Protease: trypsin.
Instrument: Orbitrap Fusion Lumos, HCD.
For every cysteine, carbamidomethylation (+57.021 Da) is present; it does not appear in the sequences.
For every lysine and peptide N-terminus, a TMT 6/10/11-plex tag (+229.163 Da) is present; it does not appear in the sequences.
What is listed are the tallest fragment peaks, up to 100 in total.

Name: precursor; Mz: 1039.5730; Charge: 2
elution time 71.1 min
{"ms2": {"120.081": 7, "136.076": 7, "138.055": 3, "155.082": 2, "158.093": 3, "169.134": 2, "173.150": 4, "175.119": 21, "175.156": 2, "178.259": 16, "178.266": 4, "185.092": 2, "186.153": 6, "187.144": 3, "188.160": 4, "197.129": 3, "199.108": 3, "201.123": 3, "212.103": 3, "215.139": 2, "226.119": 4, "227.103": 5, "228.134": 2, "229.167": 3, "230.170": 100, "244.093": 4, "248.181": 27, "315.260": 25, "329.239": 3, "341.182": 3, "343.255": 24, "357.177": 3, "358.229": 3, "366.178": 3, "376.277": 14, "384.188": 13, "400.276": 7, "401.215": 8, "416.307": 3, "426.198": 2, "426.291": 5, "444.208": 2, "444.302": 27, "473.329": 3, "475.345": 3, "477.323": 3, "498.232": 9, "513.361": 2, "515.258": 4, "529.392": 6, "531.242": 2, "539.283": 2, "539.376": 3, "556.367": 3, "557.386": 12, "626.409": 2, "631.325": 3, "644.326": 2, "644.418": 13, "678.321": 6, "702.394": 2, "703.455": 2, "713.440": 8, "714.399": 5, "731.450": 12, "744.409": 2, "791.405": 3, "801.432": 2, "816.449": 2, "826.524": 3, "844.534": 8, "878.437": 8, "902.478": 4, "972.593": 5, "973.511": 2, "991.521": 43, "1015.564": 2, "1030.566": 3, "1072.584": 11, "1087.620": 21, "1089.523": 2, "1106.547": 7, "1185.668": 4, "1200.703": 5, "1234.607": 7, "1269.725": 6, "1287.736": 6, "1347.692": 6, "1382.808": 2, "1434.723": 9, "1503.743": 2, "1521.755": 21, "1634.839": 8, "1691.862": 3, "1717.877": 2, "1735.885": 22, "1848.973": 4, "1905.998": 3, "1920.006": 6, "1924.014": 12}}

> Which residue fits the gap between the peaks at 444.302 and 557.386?
A gap of 113.084 fits leucine or isoleucine (L/I), residue mass 113.084.

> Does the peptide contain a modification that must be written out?
No, none.

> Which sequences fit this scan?
ITISSLQDLSIYNPER
Match confidence: near certain

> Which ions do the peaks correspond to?
136.076: immonium Y; 158.093: y1-17; 175.119: y1; 187.144: int TI-28; 197.129: int TI-18; 199.108: int PE-28; 201.123: int IS; 212.103: int NP; 215.139: int TI; 227.103: int PE; 230.170: whole tag; 244.093: int QD; 315.260: a1; 343.255: b1; 357.177: int LQD; 384.188: y3-17; 401.215: y3; 416.307: a2; 426.291: b2-18; 444.208: int SLQD; 444.302: b2; 498.232: y4-17; 515.258: y4; 529.392: a3; 539.376: b3-18; 557.386: b3; 626.409: b4-18; 644.418: b4; 678.321: y5; 703.455: a5; 713.440: b5-18; 731.450: b5; 791.405: y6; 826.524: b6-18; 844.534: b6; 878.437: y7; 972.593: b7; 973.511: y8-18; 991.521: y8; 1030.566: p-18^2; 1087.620: b8; 1089.523: y9-17; 1106.547: y9; 1200.703: b9; 1234.607: y10; 1269.725: b10-18; 1287.736: b10; 1347.692: y11; 1382.808: b11-18; 1434.723: y12; 1503.743: y13-18; 1521.755: y13; 1634.839: y14; 1717.877: y15-18; 1735.885: y15

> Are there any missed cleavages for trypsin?
It has none.

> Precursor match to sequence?
Using the theoretical m/z of 1039.5702, one obtains an error of +2.7 ppm.

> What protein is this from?
Insulin-like growth factor 2 mRNA-binding protein 2 (Igf2bp2, A0A9J7FV91), residues 307 to 322 (other genes whose proteins hold it: 1).